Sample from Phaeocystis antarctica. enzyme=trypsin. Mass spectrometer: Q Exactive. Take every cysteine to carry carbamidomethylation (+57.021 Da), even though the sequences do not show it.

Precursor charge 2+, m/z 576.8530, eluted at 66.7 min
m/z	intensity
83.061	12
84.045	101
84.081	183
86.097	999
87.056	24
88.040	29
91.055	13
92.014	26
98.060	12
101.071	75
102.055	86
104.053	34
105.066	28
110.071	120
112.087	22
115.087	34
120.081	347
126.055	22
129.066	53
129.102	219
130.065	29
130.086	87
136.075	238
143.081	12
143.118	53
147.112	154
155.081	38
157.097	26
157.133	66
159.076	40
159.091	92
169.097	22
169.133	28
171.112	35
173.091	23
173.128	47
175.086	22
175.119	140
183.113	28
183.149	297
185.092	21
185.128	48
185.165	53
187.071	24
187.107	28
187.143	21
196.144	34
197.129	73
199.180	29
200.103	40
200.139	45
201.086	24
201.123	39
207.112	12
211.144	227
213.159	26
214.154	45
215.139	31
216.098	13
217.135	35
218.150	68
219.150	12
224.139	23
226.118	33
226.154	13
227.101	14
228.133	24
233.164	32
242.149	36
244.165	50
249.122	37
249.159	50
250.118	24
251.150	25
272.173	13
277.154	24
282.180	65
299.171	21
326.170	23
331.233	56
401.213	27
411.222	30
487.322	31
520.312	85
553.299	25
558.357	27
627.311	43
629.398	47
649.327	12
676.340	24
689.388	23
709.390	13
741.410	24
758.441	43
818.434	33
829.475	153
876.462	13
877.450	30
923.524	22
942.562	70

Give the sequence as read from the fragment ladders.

With a charge of 2+, the precursor at m/z 576.8530 amounts to 1151.691 Da as a neutral molecule.

y series, C-terminal end first, starting from the mass of water plus a proton (19.018):
y1 147.112: +128.094 = K
y2 218.150: +71.038 = A
y3 331.233: +113.083 = L/I
y(n) 487.322: +156.089 = tentatively R, or G + V, order unknown
y(n) 558.357: +71.035 = A
y(n) 629.398: +71.041 = A
y(n) 758.441: +129.043 = E
y(n) 829.475: +71.034 = A
y(n) 942.562: +113.087 = L/I
From the final y ion to the full peptide (MH+): 210.14 = tentatively L/I + P, order unknown

Sequence with mass gaps: {210.14}LAEAA{156.089}LAK. Leu and Ile weigh the same, so both are written L.

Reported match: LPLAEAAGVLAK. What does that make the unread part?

210.14 Da is LP, whose residues add up to 210.137.
156.089 Da is GV, whose residues add up to 156.090.
The peptide's calculated mass is 1151.691 Da.

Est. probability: 99%
Peaks accounted for:
y1: 147.11
y2: 218.15
y3: 331.23
y5: 487.32
y6: 558.36
y7: 629.40
y8: 758.44
y9: 829.48
y10: 942.56
y11++: 520.31
b2: 211.14
y1-H2O: 129.10
y1-NH3: 130.09
y2-H2O: 200.14
y2-NH3: 201.12
y8-NH3: 741.41
a2: 183.15
internal AAG: 200.10
internal AGV: 228.13
internal PLA: 282.18
internal AAGV: 299.17
internal PLAE: 411.22
internal PLAEAA: 553.30
immonium E-H2O: 84.05
immonium K-NH3: 84.08
immonium L/I: 86.10
immonium E: 102.06